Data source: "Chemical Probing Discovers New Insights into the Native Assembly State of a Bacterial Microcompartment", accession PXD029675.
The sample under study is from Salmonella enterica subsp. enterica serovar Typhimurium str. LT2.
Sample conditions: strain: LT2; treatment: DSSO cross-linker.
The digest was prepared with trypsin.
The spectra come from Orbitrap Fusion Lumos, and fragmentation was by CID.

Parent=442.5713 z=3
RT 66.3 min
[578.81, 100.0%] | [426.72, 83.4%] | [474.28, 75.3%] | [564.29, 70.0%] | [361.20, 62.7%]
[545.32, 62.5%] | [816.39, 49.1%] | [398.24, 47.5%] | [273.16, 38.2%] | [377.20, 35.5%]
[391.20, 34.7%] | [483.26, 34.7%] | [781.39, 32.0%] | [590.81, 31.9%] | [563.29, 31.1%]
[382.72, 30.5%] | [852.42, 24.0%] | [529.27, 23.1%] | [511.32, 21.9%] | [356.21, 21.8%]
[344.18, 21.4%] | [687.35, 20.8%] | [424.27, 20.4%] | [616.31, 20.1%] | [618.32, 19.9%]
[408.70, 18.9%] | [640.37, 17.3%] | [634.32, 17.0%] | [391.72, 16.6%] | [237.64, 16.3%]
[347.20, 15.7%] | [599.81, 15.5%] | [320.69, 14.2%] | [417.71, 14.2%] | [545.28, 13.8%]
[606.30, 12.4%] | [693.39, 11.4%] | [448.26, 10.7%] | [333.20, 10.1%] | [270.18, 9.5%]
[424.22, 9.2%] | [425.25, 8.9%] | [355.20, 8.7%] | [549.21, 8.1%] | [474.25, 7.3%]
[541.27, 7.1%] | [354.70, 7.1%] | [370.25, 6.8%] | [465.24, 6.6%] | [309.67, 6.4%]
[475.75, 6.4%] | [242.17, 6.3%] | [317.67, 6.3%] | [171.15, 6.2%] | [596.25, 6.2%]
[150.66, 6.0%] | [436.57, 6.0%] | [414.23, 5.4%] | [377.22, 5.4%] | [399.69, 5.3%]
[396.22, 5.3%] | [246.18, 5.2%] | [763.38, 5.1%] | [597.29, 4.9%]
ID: VVTFGGGYALWR (strong)
PTMs: none
Chemical formula: C64H92N16O15
Mass error: -0.6 ppm
Share of listed intensity explained: 31%
Cleavages seen: 5 of 11
Measured neutral mass: 1324.692 Da
Fragment matches: 361.20 is y2; 474.28 is y3; 237.64 is y3++; 545.32 is y4; 273.16 is y4++; 354.70 is y5++; 564.29 is y10++; 618.32 is b7; 781.39 is b8; 852.42 is b9; 763.38 is b8-H2O; 171.15 is a2; 436.57 is precursor-H2O+++